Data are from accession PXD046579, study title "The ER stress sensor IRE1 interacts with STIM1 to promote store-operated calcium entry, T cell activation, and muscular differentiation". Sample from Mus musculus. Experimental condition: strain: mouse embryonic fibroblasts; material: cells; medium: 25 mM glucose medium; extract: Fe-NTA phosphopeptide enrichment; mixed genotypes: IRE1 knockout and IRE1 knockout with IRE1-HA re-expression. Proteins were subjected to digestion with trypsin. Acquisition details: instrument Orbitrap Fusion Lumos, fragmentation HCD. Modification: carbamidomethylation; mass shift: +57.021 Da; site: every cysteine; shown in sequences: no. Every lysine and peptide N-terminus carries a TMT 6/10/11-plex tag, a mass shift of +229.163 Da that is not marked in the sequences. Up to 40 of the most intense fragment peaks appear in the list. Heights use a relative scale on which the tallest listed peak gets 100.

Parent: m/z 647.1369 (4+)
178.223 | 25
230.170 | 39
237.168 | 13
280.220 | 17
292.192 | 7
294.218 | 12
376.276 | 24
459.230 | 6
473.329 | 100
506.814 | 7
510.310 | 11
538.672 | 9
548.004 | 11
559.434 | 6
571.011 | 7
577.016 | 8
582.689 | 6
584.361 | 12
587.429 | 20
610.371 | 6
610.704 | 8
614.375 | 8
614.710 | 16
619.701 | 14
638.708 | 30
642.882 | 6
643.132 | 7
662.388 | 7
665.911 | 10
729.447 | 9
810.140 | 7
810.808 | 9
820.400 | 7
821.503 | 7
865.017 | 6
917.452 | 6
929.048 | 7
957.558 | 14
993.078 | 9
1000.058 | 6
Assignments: 473.33: y2, 230.17: intact tag, 638.71: b11(3+), 376.28: y1, 587.43: b1, 619.70: b10(3+), 957.56: b11(2+), 237.17: y2(2+), 584.36: y3-NH3, 294.22: b1(2+), 510.31: b7(3+), 548.00: b8(3+), 665.91: b5(2+), 993.08: b12(2+), 729.45: y5, 577.02: b9(3+), 662.39: b12(3+), 821.50: b8(2+), 643.13: precursor-NH3(4+) 13C, 929.05: b10(2+), 559.43: a1, 865.02: b9(2+), 1000.06: y14(2+), 642.88: precursor-NH3(4+)
Match: KPCEKPTLSQGAQPK 99%
Mods: only the fixed ones | Formula: C103[13C]16H201N25[15N]4O31S | Share of listed intensity explained: 72% | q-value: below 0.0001 | Source protein: Anillin (Anln, Q8K298) | Residues: 326-340 | Stretches of unproven order: P2-K5, P6-T7